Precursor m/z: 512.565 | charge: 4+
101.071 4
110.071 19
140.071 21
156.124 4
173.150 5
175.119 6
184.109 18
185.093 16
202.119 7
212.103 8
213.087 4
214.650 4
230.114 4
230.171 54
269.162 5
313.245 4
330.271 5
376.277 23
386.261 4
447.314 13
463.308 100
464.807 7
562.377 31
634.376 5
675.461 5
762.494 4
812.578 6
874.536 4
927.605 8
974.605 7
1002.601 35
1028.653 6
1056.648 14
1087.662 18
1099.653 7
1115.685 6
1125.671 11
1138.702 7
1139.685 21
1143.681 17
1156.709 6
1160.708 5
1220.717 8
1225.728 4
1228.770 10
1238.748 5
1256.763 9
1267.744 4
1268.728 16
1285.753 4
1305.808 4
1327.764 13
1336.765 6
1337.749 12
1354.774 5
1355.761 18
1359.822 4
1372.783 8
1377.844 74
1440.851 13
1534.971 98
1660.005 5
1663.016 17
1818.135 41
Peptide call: QTPK[TMT6plex]K[TMT6plex]DESLVSK[TMT6plex] [0.99]
Species: Homo sapiens | Precursor neutral mass: 2046.231 Da | Order not fixed by the main ion series: Q1-T2, P3-D6
Annotation:
* 463.308 = y2
* 230.171 = intact tag
* 1818.135 = y10
* 562.377 = y3
* 376.277 = y1
* 1139.685 = b6-NH3
* 1355.761 = b8-NH3
* 1143.681 = int(PK[TMT6plex]K[TMT6plex]DES)
* 1268.728 = b7-NH3
* 1056.648 = int(PK[TMT6plex]K[TMT6plex]DE)
* 1372.783 = b8
* 212.103 = b2-H2O
* 927.605 = int(PK[TMT6plex]K[TMT6plex]D)
* 1138.702 = b6-H2O
* 202.119 = a2
* 1156.709 = b6
* 812.578 = int(PK[TMT6plex]K[TMT6plex])
* 1354.774 = b8-H2O
* 634.376 = b7-H2O++
* 675.461 = y4
* 230.114 = b2
* 101.071 = a1
* 1267.744 = b7-H2O
* 762.494 = y5
* 213.087 = b2-NH3
* 1285.753 = b7

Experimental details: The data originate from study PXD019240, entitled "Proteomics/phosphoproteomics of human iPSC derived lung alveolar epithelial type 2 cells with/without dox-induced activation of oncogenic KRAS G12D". Origin (species): Homo sapiens. Sample details: strain: iPSC line with NKX2-1 GFP and SFTPC tdTomato reporters; material: iPSC-derived alveolar epithelial type 2 cells; genotype: doxycycline-inducible KRAS G12D in AAVS1; extract: whole proteome; tmt mix: doxycycline vs vehicle. Proteins were subjected to digestion with trypsin. The instrument in this experiment was Q Exactive HF-X. Charge deconvolution was applied to those fragments whose charge was readable.